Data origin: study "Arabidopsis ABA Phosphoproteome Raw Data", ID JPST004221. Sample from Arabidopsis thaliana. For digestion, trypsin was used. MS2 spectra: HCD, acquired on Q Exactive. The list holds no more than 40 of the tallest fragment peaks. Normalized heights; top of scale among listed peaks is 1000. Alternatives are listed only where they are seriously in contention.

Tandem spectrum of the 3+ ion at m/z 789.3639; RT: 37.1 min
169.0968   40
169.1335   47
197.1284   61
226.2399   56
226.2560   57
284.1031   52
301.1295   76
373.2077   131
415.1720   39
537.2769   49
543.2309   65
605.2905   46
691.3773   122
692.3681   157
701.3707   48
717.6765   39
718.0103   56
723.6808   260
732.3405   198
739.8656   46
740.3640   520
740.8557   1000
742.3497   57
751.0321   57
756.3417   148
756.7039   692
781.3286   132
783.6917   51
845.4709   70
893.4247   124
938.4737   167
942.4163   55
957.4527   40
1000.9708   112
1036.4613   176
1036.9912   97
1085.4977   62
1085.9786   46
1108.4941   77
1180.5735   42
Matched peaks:
a2	169.13
b2	197.13
b8	756.34
prec-H3PO4+++	756.70
prec-NH3+++	783.69
y19-H3PO4++	893.42
y19++	942.42
y20-H3PO4++	957.45
y21-H3PO4++	1000.97
y22++	1085.50
Candidate: VPASQGSEVESSVGGGSAQRPGS[+79.9663]R (very weak) / VPASQGSEVESSVGGGS[+79.9663]AQRPGSR (very weak) / VPASQGSEVESS[+79.9663]VGGGSAQRPGSR (very weak) / VPASQGSEVES[+79.9663]SVGGGSAQRPGSR (very weak)